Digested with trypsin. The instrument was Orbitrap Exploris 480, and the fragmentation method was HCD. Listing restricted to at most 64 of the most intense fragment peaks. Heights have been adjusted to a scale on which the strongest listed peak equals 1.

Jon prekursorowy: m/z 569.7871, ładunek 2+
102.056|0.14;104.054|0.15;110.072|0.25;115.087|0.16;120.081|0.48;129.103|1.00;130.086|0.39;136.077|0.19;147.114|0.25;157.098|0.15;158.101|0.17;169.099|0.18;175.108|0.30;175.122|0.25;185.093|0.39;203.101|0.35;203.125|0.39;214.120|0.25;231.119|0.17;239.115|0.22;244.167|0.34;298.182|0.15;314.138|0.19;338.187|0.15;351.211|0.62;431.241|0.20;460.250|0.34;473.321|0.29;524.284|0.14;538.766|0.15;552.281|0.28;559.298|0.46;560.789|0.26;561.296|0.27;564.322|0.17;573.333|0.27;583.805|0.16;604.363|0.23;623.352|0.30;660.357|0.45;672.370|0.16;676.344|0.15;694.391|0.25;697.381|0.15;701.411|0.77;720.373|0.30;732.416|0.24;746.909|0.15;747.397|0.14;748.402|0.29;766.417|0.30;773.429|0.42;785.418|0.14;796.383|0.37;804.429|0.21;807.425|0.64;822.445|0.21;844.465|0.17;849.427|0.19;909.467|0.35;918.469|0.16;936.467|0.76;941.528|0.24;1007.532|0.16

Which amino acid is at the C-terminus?
K, lysine.

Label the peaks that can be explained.
147.114: y1, 244.167: y2, 573.333: y5, 660.357: y6, 807.425: y7, 936.467: y8, 203.101: b2, 129.103: y1-H2O, 130.086: y1-NH3, 918.469: y8-H2O, 185.093: b2-H2O, 314.138: b3-H2O, 175.108: a2, 560.789: prec-H2O++, 102.056: imm. E, 120.081: imm. F

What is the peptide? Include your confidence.
TTEFSLDTPK - confident, 99%
Probable second peptide in the scan: THVVDLTPATIQANAR (3+, m/z 569.65): 239.115: b2, 552.281: b5, 559.298: y5, 773.429: y7, 844.465: y8